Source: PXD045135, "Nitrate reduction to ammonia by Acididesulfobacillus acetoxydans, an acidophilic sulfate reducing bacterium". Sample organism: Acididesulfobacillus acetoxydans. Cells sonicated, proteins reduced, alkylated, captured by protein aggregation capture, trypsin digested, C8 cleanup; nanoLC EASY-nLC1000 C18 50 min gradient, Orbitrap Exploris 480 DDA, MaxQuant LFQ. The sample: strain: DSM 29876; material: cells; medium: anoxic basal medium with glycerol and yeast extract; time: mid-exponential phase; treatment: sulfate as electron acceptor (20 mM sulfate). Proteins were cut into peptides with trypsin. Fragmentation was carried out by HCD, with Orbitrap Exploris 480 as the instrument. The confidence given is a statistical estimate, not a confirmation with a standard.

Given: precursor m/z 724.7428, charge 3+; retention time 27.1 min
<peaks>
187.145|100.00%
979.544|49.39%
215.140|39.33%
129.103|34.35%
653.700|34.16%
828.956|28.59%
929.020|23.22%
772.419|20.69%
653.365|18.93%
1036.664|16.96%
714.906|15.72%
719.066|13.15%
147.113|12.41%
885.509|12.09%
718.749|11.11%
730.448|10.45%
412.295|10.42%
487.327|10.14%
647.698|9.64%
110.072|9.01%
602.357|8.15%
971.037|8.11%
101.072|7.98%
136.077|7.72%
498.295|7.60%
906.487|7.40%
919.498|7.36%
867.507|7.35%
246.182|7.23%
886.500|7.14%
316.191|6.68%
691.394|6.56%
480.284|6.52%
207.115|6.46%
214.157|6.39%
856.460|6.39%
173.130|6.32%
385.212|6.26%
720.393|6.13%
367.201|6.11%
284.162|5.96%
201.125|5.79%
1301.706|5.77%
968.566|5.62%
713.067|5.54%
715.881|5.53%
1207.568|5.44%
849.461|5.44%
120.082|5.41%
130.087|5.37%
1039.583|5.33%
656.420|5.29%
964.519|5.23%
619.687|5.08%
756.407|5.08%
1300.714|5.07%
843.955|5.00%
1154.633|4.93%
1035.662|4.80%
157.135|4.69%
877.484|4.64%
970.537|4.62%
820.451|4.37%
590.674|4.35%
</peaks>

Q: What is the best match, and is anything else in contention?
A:
- TLTSLIDKFNATHKDIQVK - almost certain, 99%

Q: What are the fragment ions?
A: immonium Q at 101.072, immonium H at 110.072, immonium F at 120.082, y1-H2O at 129.103, y1-NH3 at 130.087, y1 at 147.113, internal SL-CO at 173.130, a2 at 187.145, internal SL at 201.125, b2 at 215.140, y2 at 246.182, b3 at 316.191, b4-H2O at 385.212, y4 at 487.327, b5-H2O at 498.295, y5 at 602.357, y16^3 at 619.687, b12^2 at 653.365, y12^2 at 714.906, p-H2O^3 at 718.749, p-NH3^3 at 719.066, y6 at 730.448, y13^2 at 772.419, y14-NH3^2 at 820.451, y14^2 at 828.956, y7 at 867.507, y15^2 at 885.509, y16^2 at 929.020, y8 at 968.566, y17-H2O^2 at 970.537, y17-NH3^2 at 971.037, y17^2 at 979.544, y9 at 1039.583, y11 at 1300.714